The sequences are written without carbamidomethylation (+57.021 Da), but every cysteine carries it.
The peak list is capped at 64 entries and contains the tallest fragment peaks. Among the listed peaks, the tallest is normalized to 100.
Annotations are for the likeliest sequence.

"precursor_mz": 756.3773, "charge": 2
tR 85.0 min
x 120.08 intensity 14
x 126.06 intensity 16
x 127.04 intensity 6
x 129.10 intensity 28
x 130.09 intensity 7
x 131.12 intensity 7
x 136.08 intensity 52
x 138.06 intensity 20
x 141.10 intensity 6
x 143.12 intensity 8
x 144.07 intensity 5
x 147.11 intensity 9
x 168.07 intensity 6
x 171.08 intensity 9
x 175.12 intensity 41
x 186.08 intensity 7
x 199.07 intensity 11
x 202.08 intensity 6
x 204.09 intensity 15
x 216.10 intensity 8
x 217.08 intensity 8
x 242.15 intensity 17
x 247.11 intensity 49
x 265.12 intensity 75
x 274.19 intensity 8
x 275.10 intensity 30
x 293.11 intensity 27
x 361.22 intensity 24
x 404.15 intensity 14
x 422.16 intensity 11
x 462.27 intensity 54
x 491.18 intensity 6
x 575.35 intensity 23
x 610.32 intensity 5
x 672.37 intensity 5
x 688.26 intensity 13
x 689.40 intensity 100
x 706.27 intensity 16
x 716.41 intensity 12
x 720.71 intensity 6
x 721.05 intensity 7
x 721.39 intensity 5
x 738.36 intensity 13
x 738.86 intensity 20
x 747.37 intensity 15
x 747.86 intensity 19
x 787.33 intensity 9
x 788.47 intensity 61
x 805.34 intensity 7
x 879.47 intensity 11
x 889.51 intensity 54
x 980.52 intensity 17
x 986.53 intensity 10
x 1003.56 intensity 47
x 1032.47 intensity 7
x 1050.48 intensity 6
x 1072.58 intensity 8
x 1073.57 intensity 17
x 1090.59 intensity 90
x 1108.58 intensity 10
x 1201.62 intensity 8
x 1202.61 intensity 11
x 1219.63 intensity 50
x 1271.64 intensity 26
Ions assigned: 175.12 -> y(1) +R, 274.19 -> y(2) +V, 361.22 -> y(3) +S, 462.27 -> y(4) +T, 575.35 -> y(5) +I, 689.40 -> y(6) +N, 788.47 -> y(7) +V, 889.51 -> y(8) +T, 1003.56 -> y(9) +N, 1090.59 -> y(10) +S, 1219.63 -> y(11) +E, 610.32 -> y(11)^2, 293.11 -> b(2) +EY, 422.16 -> b(3) +E, 1050.48 -> b(9), 672.37 -> y(6)-17, 986.53 -> y(9)-17, 1072.58 -> y(10)-18, 1073.57 -> y(10)-17, 1201.62 -> y(11)-18, 1202.61 -> y(11)-17, 275.10 -> b(2)-18, 404.15 -> b(3)-18, 491.18 -> b(4)-18, 706.27 -> b(6)-18, 805.34 -> b(7)-18, 1032.47 -> b(9)-18, 265.12 -> a(2), 747.37 -> prec-18^2, 747.86 -> prec-17^2, 199.07 -> ES-18 internal, 202.08 -> SN internal, 216.10 -> NT internal, 217.08 -> ES internal, 136.08 -> imm Y
Best match: EYESNTVNITSVR 99%
Mods: none; Monoisotopic mass: 1510.7264 Da; Share of listed intensity explained: 71%; Bonds covered: 11 of 12; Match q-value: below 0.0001

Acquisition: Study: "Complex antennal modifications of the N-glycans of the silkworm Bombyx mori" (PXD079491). This sample is of Bombyx mori origin. Conditions of this sample: extract: HILIC glycopeptide enrichment, trypsin in-solution digest. Digestion of the proteins employed trypsin. These are HCD spectra acquired on Q Exactive HF.